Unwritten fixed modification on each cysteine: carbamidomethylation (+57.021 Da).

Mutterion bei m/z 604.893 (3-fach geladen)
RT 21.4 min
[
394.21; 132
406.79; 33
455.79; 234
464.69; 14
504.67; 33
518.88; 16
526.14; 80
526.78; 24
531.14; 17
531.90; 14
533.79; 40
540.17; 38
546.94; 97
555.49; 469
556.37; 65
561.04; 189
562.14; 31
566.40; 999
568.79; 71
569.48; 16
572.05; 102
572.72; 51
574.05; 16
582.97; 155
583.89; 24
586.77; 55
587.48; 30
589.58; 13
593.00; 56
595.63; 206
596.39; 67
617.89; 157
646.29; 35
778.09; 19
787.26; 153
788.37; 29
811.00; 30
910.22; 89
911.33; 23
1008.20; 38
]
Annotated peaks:
mz,ion
561.04,y4
787.26,y6
394.21,y6^2
526.14,y8^2
546.94,b13^3
1008.20,b8-18
504.67,b8-18^2
617.89,b10-18^2
788.37,y6 iso1
Likeliest peptide: EEAKHS[Phospho]PS[Phospho]PEPCER
Posterior probability: 0.99
Formula: C67H107N21O32P2S
Monoisotopic mass: 1811.6587 Da
Bonds covered: 4 of 13
Organism: Mus musculus
Measured neutral mass: 1811.657 Da
Residues whose order the peaks leave open: E1-S6, P7-S8, P9-E10, P11-E13

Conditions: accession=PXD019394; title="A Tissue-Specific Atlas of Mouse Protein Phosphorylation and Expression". Biological source: Mus musculus. The peptides result from digestion with trypsin. Instrument: LTQ Orbitrap (fragmentation by CID). Fragment m/z values are accurate only to about 0.5.